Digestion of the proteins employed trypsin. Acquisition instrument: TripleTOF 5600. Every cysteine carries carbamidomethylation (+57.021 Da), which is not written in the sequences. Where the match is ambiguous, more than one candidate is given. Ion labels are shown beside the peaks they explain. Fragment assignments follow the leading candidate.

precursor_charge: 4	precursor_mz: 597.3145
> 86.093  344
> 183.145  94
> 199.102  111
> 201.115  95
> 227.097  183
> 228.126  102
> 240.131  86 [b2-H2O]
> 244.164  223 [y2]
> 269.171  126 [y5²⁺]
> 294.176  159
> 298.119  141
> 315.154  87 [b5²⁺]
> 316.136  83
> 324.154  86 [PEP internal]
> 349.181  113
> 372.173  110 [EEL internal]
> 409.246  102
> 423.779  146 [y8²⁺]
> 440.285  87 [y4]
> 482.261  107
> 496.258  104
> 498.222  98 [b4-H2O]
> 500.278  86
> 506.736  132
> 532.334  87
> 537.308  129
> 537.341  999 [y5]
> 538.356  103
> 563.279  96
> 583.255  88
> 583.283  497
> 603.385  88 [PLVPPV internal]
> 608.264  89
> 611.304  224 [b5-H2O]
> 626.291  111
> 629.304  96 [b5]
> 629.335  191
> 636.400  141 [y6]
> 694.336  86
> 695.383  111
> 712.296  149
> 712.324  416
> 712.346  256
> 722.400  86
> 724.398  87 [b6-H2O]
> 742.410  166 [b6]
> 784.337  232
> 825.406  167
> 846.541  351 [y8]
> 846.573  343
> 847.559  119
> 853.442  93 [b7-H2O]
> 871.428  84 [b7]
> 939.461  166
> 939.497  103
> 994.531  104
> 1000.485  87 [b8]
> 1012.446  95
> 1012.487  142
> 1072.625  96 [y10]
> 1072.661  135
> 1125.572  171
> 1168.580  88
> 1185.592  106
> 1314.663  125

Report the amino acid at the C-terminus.
K (lysine).

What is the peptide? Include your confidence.
- EKEELIEEWQPEPLVPPVPK | confident